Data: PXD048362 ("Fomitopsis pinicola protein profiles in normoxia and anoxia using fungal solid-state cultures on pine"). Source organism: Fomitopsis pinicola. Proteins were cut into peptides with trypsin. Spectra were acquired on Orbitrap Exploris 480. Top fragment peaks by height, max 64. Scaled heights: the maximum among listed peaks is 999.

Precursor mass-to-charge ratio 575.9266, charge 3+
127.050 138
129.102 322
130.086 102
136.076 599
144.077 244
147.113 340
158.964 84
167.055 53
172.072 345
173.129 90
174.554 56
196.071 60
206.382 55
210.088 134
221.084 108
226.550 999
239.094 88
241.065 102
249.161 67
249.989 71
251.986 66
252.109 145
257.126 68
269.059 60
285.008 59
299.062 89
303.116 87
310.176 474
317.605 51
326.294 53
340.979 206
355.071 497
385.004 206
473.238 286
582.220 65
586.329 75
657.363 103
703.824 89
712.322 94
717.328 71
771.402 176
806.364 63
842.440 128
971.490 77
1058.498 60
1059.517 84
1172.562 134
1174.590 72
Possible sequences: {"NGMGGHNSEANALYYK": 0.99}
Calculated mass: 1724.7577 Da; Matched intensity: 52%; Cleavages seen: 13 of 15; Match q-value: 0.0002; Order taken from the database: G4-H6
Fragment assignments: imm Y = 136.076; y2 = 310.176; b2 = 172.072; y1 = 147.113; y1-H2O = 129.102; y3 = 473.238; a2 = 144.077; y6 = 771.402; internal HN = 252.109; y10 = 1172.562; y7 = 842.440; y5 = 657.363; y1-NH3 = 130.086; y13++ = 712.322; y13-NH3++ = 703.824; b3 = 303.116; y8 = 971.490; y4 = 586.329; internal ANA = 257.126; y15++ = 806.364; y9 = 1058.498